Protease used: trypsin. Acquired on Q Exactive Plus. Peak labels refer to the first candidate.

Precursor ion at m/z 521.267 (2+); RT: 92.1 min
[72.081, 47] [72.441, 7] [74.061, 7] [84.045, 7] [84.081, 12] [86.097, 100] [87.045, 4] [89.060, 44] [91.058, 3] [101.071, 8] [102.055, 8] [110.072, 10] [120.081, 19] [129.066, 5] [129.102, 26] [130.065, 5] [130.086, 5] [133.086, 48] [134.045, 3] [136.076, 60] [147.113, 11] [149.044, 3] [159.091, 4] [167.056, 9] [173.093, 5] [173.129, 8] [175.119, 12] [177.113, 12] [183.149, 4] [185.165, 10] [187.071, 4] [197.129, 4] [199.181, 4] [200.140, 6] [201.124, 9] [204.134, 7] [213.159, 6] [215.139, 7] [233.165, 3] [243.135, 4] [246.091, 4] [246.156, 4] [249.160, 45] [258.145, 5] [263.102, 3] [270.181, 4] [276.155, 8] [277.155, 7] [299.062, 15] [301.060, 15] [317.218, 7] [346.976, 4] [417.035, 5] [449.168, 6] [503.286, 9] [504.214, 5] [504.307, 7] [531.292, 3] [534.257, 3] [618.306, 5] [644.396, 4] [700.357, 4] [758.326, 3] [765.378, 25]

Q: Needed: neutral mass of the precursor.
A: 1040.519 Da; that is (m/z − 1.00728) times 2.

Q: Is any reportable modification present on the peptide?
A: The answer is no.

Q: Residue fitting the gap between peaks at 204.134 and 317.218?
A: The peaks are 113.084 apart, matching leucine or isoleucine (L/I) with residue mass 113.084.

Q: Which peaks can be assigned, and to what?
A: imm E-H2O at 84.045, imm K-NH3 at 84.081, imm L/I at 86.097, imm E at 102.055, imm F at 120.081, y1-H2O at 129.102, y1-NH3 at 130.086, imm Y at 136.076, y1 at 147.113, internal-GE at 187.071, y2 at 204.134, y5-H2O++ at 243.135, a2 at 249.160, internal-FD at 263.102, b2 at 277.155, y3 at 317.218, internal-FDGE at 449.168, y5 at 503.286, y6 at 618.306, y7 at 765.378

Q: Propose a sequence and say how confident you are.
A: YIFDGEIGK
Assignment confidence: 99%

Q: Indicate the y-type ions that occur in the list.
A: y1, y2, y3, y5, y6 and y7.

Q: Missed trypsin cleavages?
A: Zero.

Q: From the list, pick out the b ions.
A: b2.

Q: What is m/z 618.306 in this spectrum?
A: That peak, m/z 618.306, is y6: the last 6 residues (DGEIGK), charge 1+.